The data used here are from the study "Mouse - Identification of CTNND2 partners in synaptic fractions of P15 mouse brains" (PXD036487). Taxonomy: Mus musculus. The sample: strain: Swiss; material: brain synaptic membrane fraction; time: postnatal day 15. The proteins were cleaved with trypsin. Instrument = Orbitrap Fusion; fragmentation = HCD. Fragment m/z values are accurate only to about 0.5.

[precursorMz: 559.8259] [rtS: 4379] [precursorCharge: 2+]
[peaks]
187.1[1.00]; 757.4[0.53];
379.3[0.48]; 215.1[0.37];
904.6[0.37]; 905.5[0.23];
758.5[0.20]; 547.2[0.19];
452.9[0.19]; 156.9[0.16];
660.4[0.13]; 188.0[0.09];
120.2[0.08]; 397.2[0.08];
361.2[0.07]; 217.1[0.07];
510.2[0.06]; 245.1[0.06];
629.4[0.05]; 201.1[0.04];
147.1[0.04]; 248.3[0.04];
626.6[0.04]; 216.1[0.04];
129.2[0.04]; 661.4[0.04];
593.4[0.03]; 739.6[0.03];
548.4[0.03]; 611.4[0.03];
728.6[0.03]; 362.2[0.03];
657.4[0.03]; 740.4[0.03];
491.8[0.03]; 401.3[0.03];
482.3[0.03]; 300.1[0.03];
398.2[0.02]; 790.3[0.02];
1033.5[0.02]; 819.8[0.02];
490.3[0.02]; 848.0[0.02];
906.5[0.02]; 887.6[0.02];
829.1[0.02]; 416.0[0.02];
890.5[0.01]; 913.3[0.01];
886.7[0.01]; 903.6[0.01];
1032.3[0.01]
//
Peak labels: 147.1: y1 | 187.1: a2 | 215.1: b2 | 248.3: y2 | 361.2: y3 | 362.2: b3 | 379.3: y7²⁺ | 452.9: y8²⁺ | 490.3: y4 | 547.2: y5 | 548.4: y5 13C | 611.4: b6-H2O | 629.4: b6 | 660.4: y6 | 661.4: y6 13C | 739.6: y7-H2O | 757.4: y7 | 904.6: y8 | 905.5: y8 13C
Call: TIFPLGELTK
Estimated probability: 99%
Modifications: none; Formula: C53H87N11O15; Precursor error: -1.0 ppm; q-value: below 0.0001; Taxon: Mus musculus; Residues the ladder does not order: T1-I2